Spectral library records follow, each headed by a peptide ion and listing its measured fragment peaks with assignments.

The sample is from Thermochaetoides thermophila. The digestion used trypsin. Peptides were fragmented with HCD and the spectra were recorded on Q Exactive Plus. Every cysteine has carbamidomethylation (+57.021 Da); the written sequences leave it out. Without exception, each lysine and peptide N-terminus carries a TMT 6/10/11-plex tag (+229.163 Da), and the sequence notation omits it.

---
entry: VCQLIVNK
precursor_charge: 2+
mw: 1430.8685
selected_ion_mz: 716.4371
mass_to_charge: [110.07,136.08,173.15,173.46,173.47,175.12,186.15,227.10,230.17,248.18,289.10,301.24,317.20,329.24,330.27,335.21,376.27,402.18,432.23,461.27,463.31,473.29,473.33,489.27,490.32,577.35,589.33,589.38,595.29,617.33,659.39,670.93,693.94,696.04,702.41,702.47,707.43,707.93,724.42,730.41,815.56,821.45,822.46,837.50,843.49,926.59,935.54,942.56,944.61,1000.56,1056.61,1058.59,1074.62,1086.61,1103.64,1115.59,1202.72,1259.74,1260.74,1274.65,1274.75,1275.76,1276.76,1277.76]
intensity: [4,7,9,13,4,3,4,4,98,12,6,25,5,40,4,5,32,6,43,5,4,3,3,17,41,6,11,49,5,32,6,3,5,3,11,35,4,27,6,50,18,4,12,4,48,4,10,30,4,34,13,5,6,5,39,3,12,9,12,5,4,5,56,100]
ion: [null,null,null,null,null,null,null,null,"whole tag",null,"internal CQ","a(1)+",null,"b(1)+",null,null,"y(1)+","internal CQL",null,"a(2)+",null,"y(2)-NH3+",null,"b(2)+","y(2)+",null,"a(3)+","y(3)+",null,"b(3)+",null,null,null,null,"a(4)+","y(4)+","prec-H2O++","prec-NH3++",null,"b(4)+",null,null,null,null,"b(5)+","y(6)-NH3+",null,"b(6)+",null,null,"b(7)+",null,null,"y(7)-NH3+","y(7)+",null,null,null,null,null,null,null,null,null]
Reliability: near certain

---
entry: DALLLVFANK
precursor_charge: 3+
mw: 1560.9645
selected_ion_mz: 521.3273
mass_to_charge: [120.08,185.16,191.12,219.11,219.15,230.17,247.14,299.06,313.24,321.70,330.27,345.20,354.71,376.27,378.25,388.24,416.23,427.78,473.29,489.32,490.32,501.29,501.32,528.31,529.32,544.33,560.35,561.35,614.41,641.40,642.40,691.40,707.42,708.42,727.49,754.48,755.49,807.49,826.56,853.55,854.55]
intensity: [38,1,8,5,4,13,2,1,1,2,2,2,2,16,4,1,6,1,7,2,59,2,3,2,36,5,3,57,4,4,100,4,2,52,4,4,98,9,2,1,31]
ion: ["immonium F",null,"internal FA-CO","internal FA","internal VF-CO","whole tag","internal VF",null,null,null,null,"b(1)+","y(4)++","y(1)+",null,"a(2)+","b(2)+",null,"y(2)-NH3+",null,"y(2)+",null,"a(3)+",null,"b(3)+","y(3)-NH3+",null,"y(3)+","a(4)+",null,"b(4)+","y(4)-NH3+",null,"y(4)+","a(5)+",null,"b(5)+","y(5)+","a(6)+",null,"b(6)+"]
Reliability: near certain

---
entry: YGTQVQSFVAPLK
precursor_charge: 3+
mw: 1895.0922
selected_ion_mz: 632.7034
mass_to_charge: [120.08,136.08,173.47,183.15,198.09,207.11,216.10,219.15,228.13,230.17,235.11,247.14,248.18,293.71,297.15,329.23,331.18,340.18,376.27,389.72,403.16,427.28,450.26,453.75,479.74,488.26,489.36,497.26,533.29,547.79,551.30,561.79,568.33,585.41,586.41,607.83,618.05,618.38,626.71,651.36,656.45,657.37,657.45,665.88,678.36,679.36,733.40,734.40,750.43,756.52,777.42,778.43,814.44,820.51,903.58,906.49,975.51,990.62,993.52,1112.59,1122.58,1140.59,1239.66,1310.69]
intensity: [27,3,5,4,10,2,3,2,4,10,4,2,3,20,4,2,7,4,31,9,3,2,2,4,2,23,17,12,3,2,9,2,3,5,100,2,5,7,3,4,2,2,48,3,3,59,2,2,5,17,2,40,5,4,3,16,29,6,19,3,4,12,4,3]
ion: ["immonium F","immonium Y",null,null,"internal QS-H2O","internal SF-CO","internal QS","internal FV-CO","internal QV","whole tag","internal SF","internal FV",null,"y(3)++",null,"y(4)++",null,null,"y(1)+",null,null,null,"b(2)+",null,null,null,"y(2)+",null,"b(3)-H2O+",null,"b(3)+",null,null,null,"y(3)+",null,null,null,null,"a(4)+",null,null,"y(4)+",null,null,"b(4)+",null,null,"a(5)+","y(5)+",null,"b(5)+",null,null,"y(6)+","b(6)+","b(7)-H2O+","y(7)+","b(7)+","a(8)+","b(8)-H2O+","b(8)+","b(9)+","b(10)+"]
Reliability: near certain

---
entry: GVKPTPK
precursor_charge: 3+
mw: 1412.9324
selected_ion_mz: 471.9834
mass_to_charge: [110.07,156.12,173.15,173.46,173.47,175.12,188.16,230.17,237.17,248.18,287.19,298.19,315.18,317.20,318.21,319.21,320.70,358.26,372.26,376.27,386.26,404.75,449.30,456.98,457.31,457.82,465.98,466.60,481.78,514.84,528.84,574.38,586.39,587.39,588.40,589.40,592.89,595.38,607.40,607.90,608.40,620.90,621.41,627.88,628.41,628.91,629.41,629.91,640.40,643.91,671.43,696.92,697.42,743.52,770.46,785.50,808.49,941.62,1028.66,1030.66,1099.69,1101.69,1103.71,1105.70]
intensity: [5,2,3,3,4,4,2,32,6,9,3,2,5,2,2,2,3,9,13,15,6,5,2,2,14,3,3,2,2,5,5,2,2,3,4,5,12,2,3,4,6,4,4,5,9,46,61,100,5,2,21,2,2,2,2,2,2,2,2,2,6,6,12,11]
ion: [null,null,null,null,null,null,null,"whole tag","y(2)++",null,"b(1)+",null,null,null,null,null,null,"a(2)+","b(3)++","y(1)+","b(2)+",null,null,null,null,null,"prec-H2O+++",null,null,"y(5)++",null,"y(3)+",null,null,null,null,null,null,null,null,null,null,null,null,null,null,null,null,null,null,"y(4)+",null,null,"b(3)+",null,null,null,"b(5)+",null,null,null,null,null,null]
Reliability: near certain

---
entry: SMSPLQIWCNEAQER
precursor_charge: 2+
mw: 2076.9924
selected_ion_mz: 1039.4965
mass_to_charge: [115.50,115.50,115.55,115.56,159.09,173.15,173.47,175.12,188.16,230.17,248.18,287.13,289.21,317.20,339.20,376.27,420.25,430.23,432.22,437.24,448.24,503.26,507.28,530.35,535.27,590.31,629.41,632.30,655.39,703.40,717.41,745.41,746.35,762.43,780.40,817.40,822.45,845.47,852.42,871.54,873.47,876.47,906.37,928.99,958.55,986.55,994.50,1024.99,1030.49,1030.99,1077.56,1092.45,1172.62,1205.53,1333.59,1373.77,1446.69,1543.73,1576.74,1630.76,1761.80,1920.87,1922.86,1931.63]
intensity: [18,10,22,11,11,8,60,36,11,98,17,8,23,61,12,30,22,7,7,7,62,32,28,73,100,13,9,8,7,14,15,34,23,16,9,9,14,17,14,13,85,7,29,7,7,72,7,11,24,57,8,65,18,40,24,20,14,63,7,28,10,8,10,11]
ion: [null,null,null,null,"immonium W",null,null,"y(1)+",null,"whole tag",null,"y(2)-NH3+","a(1)+","b(1)+","internal PLQ",null,"a(2)+","b(2)-H2O+","y(3)+",null,"b(2)+","y(4)+","a(3)+",null,"b(3)+",null,null,"y(5)+",null,null,"a(5)+","b(5)+",null,null,null,null,null,"a(6)+",null,null,"b(6)+",null,"y(7)+",null,"a(7)+","b(7)+",null,null,"prec-H2O++","prec-NH3++",null,"y(8)+","b(8)+","y(9)+","y(10)+",null,"b(10)+","y(12)+",null,"y(13)+","y(14)+",null,null,null]
Reliability: near certain

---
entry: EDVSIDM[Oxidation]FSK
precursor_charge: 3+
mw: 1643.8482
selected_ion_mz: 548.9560
mass_to_charge: [110.07,120.08,133.04,136.08,173.46,173.47,175.12,182.04,183.15,199.07,229.12,230.17,248.18,263.07,267.12,288.20,316.15,347.21,349.22,376.27,447.31,463.31,474.24,487.31,489.36,504.33,507.32,521.62,527.62,536.78,540.28,572.32,573.31,574.00,574.30,605.38,609.34,610.38,613.35,620.36,636.36,642.33,660.34,672.37,685.41,693.41,697.44,712.42,743.41,745.43,755.41,757.41,768.45,773.42,808.44,810.43,841.46,872.44,888.45,910.48,928.49,946.46,971.49,1035.49]
intensity: [5,22,5,12,11,5,6,9,5,6,8,26,5,17,5,6,5,5,5,62,4,100,25,18,5,10,7,12,21,7,5,12,31,6,5,19,16,62,24,5,7,27,74,6,6,9,11,12,6,10,7,5,6,19,12,6,8,6,65,9,7,7,5,10]
ion: [null,"immonium F",null,null,null,null,null,null,null,null,"internal ID","whole tag",null,"internal DM[Oxidation]",null,null,"internal SID",null,null,"y(1)+",null,"y(2)+","b(2)+",null,null,null,null,null,"prec-CH4SO+++","y(7)++",null,null,"b(3)+",null,null,null,null,"y(3)+",null,null,null,"b(4)-H2O+","b(4)+",null,null,"y(4)-CH4SO+",null,null,null,"a(5)+","b(5)-H2O+","y(4)+",null,"b(5)+","y(5)-CH4SO+",null,null,"y(5)+","b(6)+",null,null,null,"b(7)-CH4SO+","b(7)+"]
Reliability: near certain